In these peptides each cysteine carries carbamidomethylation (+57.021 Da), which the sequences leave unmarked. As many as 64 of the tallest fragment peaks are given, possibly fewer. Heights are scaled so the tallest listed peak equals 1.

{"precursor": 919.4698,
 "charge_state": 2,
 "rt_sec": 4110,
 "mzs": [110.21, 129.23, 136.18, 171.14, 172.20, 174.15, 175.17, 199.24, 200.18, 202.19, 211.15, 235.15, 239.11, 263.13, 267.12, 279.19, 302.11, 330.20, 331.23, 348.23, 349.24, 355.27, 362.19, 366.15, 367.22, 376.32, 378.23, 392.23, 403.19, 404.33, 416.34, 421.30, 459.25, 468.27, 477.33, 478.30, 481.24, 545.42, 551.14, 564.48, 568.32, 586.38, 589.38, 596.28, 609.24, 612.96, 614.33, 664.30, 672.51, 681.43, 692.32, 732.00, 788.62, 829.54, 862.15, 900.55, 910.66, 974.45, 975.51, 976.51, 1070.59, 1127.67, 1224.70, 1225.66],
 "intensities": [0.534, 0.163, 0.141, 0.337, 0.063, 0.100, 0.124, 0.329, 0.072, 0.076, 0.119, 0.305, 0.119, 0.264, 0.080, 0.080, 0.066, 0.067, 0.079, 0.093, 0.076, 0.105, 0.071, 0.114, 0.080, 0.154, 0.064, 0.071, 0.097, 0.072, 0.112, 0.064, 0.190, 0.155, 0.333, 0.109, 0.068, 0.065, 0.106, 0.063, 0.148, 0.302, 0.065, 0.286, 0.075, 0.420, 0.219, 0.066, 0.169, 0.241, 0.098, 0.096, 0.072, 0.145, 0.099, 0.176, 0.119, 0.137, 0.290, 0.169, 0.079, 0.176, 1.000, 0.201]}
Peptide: DFLTHPGGIAHFEQLR
Certainty: near certain
Modified residues: none
Chemical formula: C84H124N24O23
Backbone bonds with an ion: 13 of 15
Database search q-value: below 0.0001
Order not fixed by the main ion series: G8-I9, Q14-L15
Matched peaks: 175.17 y1; 416.34 y3; 545.42 y4; 692.32 y5; 829.54 y6; 900.55 y7; 1070.59 y9; 1127.67 y10; 564.48 y10²⁺; 1224.70 y11; 612.96 y11²⁺; 681.43 y12²⁺; 732.00 y13²⁺; 788.62 y14²⁺; 862.15 y15²⁺; 263.13 b2; 376.32 b3; 477.33 b4; 614.33 b5; 672.51 y12-H2O²⁺; 459.25 b4-H2O; 596.28 b5-H2O; 235.15 a2; 348.23 a3; 586.38 a5; 910.66 p-H2O²⁺; 110.21 imm(H); 478.30 b4 13C; 1225.66 y11 13C

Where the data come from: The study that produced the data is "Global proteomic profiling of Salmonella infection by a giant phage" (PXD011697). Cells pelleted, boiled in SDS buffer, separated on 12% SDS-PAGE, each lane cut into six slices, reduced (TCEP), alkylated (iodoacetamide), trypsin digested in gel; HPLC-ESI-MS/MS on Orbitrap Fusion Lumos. The sample: organism: Salmonella enterica serovar Typhimurium; material: cells; medium: M9CA medium with glucose. Protein cleavage by trypsin. These spectra were measured on Orbitrap Fusion Lumos. Fragment tolerance: 0.5 m/z.